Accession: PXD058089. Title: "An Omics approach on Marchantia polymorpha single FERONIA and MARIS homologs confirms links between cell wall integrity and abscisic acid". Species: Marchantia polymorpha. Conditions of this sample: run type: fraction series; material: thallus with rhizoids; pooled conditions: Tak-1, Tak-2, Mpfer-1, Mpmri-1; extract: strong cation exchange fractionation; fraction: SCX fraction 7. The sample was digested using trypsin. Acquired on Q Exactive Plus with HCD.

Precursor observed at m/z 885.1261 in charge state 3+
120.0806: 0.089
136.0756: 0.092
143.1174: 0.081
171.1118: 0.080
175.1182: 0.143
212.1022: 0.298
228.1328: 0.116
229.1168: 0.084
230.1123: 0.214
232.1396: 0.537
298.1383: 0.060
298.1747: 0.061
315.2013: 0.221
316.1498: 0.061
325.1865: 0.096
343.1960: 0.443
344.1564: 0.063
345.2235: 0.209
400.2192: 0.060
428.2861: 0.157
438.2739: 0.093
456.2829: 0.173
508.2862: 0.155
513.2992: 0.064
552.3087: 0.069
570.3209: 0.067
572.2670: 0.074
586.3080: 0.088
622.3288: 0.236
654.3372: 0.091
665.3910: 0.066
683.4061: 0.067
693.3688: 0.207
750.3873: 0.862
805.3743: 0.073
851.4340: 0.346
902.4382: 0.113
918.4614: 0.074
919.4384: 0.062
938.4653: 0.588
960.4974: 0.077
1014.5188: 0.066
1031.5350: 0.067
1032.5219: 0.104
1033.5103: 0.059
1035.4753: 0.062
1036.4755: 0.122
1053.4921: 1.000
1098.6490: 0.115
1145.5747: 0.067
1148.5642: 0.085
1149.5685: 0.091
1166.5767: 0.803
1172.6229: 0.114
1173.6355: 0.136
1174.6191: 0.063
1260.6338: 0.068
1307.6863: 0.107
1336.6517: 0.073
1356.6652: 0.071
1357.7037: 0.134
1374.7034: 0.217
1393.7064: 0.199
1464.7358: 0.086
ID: GTAILGGLNYASAAGGILDSTGANYIGR (confidence 99%)
Modifications: none; Share of listed intensity explained: 80%; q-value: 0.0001; Precursor neutral mass: 2652.356 Da
Fragment matches: {"1053.4921": "y10+", "750.3873": "y7+", "1166.5767": "y11+", "938.4653": "y9+", "232.1396": "y2+", "343.1960": "b4+", "851.4340": "y8+", "212.1022": "b3-H2O+", "622.3288": "y5+", "315.2013": "a4+", "1374.7034": "b16+", "230.1123": "b3+", "345.2235": "y3+", "693.3688": "y6+", "1393.7064": "y14+", "456.2829": "b5+", "428.2861": "a5+", "508.2862": "y4+", "175.1182": "y1+", "228.1328": "internal-LN", "325.1865": "b4-H2O+", "438.2739": "b5-H2O+", "136.0756": "imm. Y", "1149.5685": "y11-H2O+ isotope", "1464.7358": "y15+", "1148.5642": "y11-H2O+", "229.1168": "internal-LD", "143.1174": "internal-LG-CO", "171.1118": "internal-LG", "552.3087": "b7-H2O+", "570.3209": "b7+", "683.4061": "b8+", "1014.5188": "b11-NH3+", "665.3910": "b8-H2O+", "513.2992": "b6+", "344.1564": "internal-TGAN", "1035.4753": "y10-H2O+", "316.1498": "internal-LDS", "298.1383": "internal-LDS-H2O", "1033.5103": "y21-H2O++"}